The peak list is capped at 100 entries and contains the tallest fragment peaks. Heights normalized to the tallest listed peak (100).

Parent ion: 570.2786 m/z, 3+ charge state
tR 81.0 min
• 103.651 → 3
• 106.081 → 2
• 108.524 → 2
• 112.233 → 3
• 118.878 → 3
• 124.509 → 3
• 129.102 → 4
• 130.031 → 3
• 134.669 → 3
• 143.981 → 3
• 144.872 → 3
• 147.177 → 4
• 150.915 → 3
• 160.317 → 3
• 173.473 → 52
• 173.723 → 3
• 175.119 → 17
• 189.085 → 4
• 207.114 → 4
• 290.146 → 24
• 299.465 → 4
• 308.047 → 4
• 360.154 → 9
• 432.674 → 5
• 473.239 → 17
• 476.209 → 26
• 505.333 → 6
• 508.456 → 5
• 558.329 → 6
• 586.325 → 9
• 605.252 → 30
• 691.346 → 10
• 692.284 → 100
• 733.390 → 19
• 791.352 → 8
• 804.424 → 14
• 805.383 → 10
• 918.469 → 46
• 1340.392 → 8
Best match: IPDFIFANVSEADDR
Match probability: 0.99
Modified residues: none | Elemental formula: C76H113N19O26 | Precursor mass error: +2.1 ppm | Intensity explained: 70% | Protein: C-X-C chemokine receptor type 4 (CXCR4, P61073) | Neutral mass: 1707.814 Da | Order not shown by the fragments: I1-F4, A12-D13
Marked peaks: y1 (175.119) | y2 (290.146) | int. PDF (360.154) | b4 (473.239) | y4 (476.209) | a5 (558.329) | b5 (586.325) | y5 (605.252) | int. PDFIFA (691.346) | y6 (692.284) | b6 (733.390) | y7 (791.352) | b7 (804.424) | b8 (918.469)

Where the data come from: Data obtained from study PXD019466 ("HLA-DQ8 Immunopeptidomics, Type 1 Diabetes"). Sampled organism(s): Homo sapiens. Sample details: material: B lymphoblastoid cells (EBV-transformed), HLA-DQ8 immunopurified peptides; extract: anti-HLA-DQ immunoaffinity, acid elution. There was no protease digestion in this experiment. Instrument for these spectra: Orbitrap Fusion.